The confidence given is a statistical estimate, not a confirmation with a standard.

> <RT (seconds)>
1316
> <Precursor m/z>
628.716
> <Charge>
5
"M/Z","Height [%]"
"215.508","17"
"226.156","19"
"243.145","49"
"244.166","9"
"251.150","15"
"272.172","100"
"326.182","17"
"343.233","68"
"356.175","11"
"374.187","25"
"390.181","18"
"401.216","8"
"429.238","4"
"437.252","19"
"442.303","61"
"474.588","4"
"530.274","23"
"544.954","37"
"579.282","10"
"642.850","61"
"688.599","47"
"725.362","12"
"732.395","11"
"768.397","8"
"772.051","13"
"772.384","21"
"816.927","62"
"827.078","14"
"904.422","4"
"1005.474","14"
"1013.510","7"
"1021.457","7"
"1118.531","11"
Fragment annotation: int. PK 226.156, b3 243.145, y2 272.172, b4-H2O 356.175, b4 374.187, y3 401.216, int. PGGPK 437.252, y13+++ 474.588, y10++ 530.274, y16+++ 544.954, y12++ 642.850, y15++ 768.397, y16++ 816.927
Sequences that fit:
1. GGKMPGGPKPGGGPGM[Oxidation]GAPGGHPKPPHRGGGEPR	0.75
2. GGKM[Oxidation]PGGPKPGGGPGMGAPGGHPKPPHRGGGEPR	0.15
Observed mass: 3138.544 Da

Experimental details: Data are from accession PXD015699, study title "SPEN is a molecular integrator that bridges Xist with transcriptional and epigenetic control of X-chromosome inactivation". The analysed material came from Mus musculus. Sample details: material: nuclear extract; extract: GFP-trap immunoprecipitate. Proteins were cut into peptides with trypsin. Spectra from Q Exactive HF-X, fragmentation method HCD.